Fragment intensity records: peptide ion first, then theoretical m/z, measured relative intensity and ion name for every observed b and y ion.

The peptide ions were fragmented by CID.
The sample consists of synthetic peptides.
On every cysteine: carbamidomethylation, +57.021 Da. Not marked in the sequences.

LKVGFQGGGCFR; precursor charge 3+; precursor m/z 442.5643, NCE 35
175.119;0.020 y(1)
241.613;0.020 y(3)^2+
242.186;0.370 b(2)
270.123;0.050 y(4)^2+
273.176;0.020 b(5)^2+
298.634;0.130 y(5)^2+
322.187;0.100 y(2)
327.145;0.210 y(6)^2+
337.205;0.290 b(6)^2+
341.255;0.040 b(3)
365.716;0.060 b(7)^2+
391.174;0.090 y(7)^2+
394.227;0.040 b(8)^2+
398.276;0.040 b(4)
422.737;0.020 b(9)^2+
464.708;0.070 y(8)^2+
482.218;0.080 y(3)
493.219;0.050 y(9)^2+
539.240;0.220 y(4)
542.753;1.000 y(10)^2+
545.345;0.080 b(5)
596.261;0.240 y(5)
606.801;0.390 y(11)^2+
653.282;0.760 y(6)
673.403;0.120 b(6)
730.425;0.040 b(7)
781.341;0.020 y(7)
787.446;0.010 b(8)

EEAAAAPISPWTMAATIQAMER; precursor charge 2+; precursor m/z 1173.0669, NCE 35
401.167;0.020 b(4)
435.202;0.031 y(3)
472.204;0.061 b(5)
506.239;0.051 y(4)
543.241;0.194 b(6)
611.800;0.031 y(11)^2+
634.298;0.184 y(5)
640.294;0.020 b(7)
747.382;0.102 y(6)
753.378;0.153 b(8)
796.882;0.051 y(14)^2+
840.410;0.112 b(9)
848.429;0.224 y(7)
853.424;0.010 y(15)^2+
901.950;0.623 y(16)^2+
919.467;0.173 y(8)
937.463;0.388 b(10)
972.987;0.071 y(18)^2+
990.504;0.204 y(9)
1008.506;0.082 y(19)^2+
1044.024;0.051 y(20)^2+
1108.546;0.071 y(21)^2+
1121.544;0.102 y(10)
1123.542;0.041 b(11)
1222.592;0.122 y(11)
1224.589;0.031 b(12)
1355.630;0.051 b(13)
1408.671;0.031 y(12)
1426.667;0.041 b(14)
1497.704;0.051 b(15)
1505.724;0.612 y(13)
1592.756;0.449 y(14)
1598.752;0.041 b(16)
1705.840;0.020 y(15)
1711.836;0.061 b(17)
1802.893;1.000 y(16)
1839.895;0.031 b(18)
1873.930;0.122 y(17)
1910.932;0.020 b(19)
1944.967;0.020 y(18)

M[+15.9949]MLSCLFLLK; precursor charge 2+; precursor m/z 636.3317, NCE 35
260.197;0.070 y(2)
279.083;0.240 b(2)
373.281;0.100 y(3)
392.167;0.420 b(3)
440.752;0.010 y(7)^2+
479.199;0.050 b(4)
497.294;0.020 y(8)^2+
520.349;0.160 y(4)
562.814;0.070 y(9)^2+
752.314;0.070 b(6)
793.464;0.170 y(6)
880.496;1.000 y(7)
899.382;0.060 b(7)
993.580;0.620 y(8)
1012.466;0.110 b(8)
1124.621;0.070 y(9)
1125.551;0.150 b(9)

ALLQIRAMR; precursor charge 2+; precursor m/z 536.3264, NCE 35
175.119;0.390 y(1)
185.128;0.260 b(2)
267.152;0.020 y(4)^2+
298.213;0.180 b(3)
306.159;0.110 y(2)
323.694;0.070 y(5)^2+
348.232;0.040 b(6)^2+
377.197;0.450 y(3)
383.750;0.050 b(7)^2+
387.724;0.120 y(6)^2+
426.271;0.160 b(4)
444.266;0.490 y(7)^2+
449.271;0.090 b(8)^2+
500.808;0.240 y(8)^2+
539.355;0.030 b(5)
646.382;0.140 y(5)
695.456;0.280 b(6)
766.493;0.170 b(7)
774.440;0.120 y(6)
887.524;0.090 y(7)
897.534;1.000 b(8)

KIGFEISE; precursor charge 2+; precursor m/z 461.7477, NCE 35
148.060;0.220 y(1)
235.092;0.730 y(2)
242.186;0.090 b(2)
288.163;0.010 b(5)^2+
299.208;0.030 b(3)
344.705;0.010 b(6)^2+
348.177;0.130 y(3)
388.221;0.090 b(7)^2+
446.276;0.320 b(4)
477.219;0.180 y(4)
575.319;0.190 b(5)
624.288;0.040 y(5)
681.309;0.150 y(6)
688.403;1.000 b(6)
775.435;0.590 b(7)
794.393;0.010 y(7)

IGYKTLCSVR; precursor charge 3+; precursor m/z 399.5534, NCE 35
171.113;0.040 b(2)
361.219;0.030 y(3)
418.720;0.010 b(7)^2+
432.242;0.040 y(7)^2+
513.774;0.240 y(8)^2+
521.250;0.030 y(4)
542.284;1.000 y(9)^2+
735.382;0.020 y(6)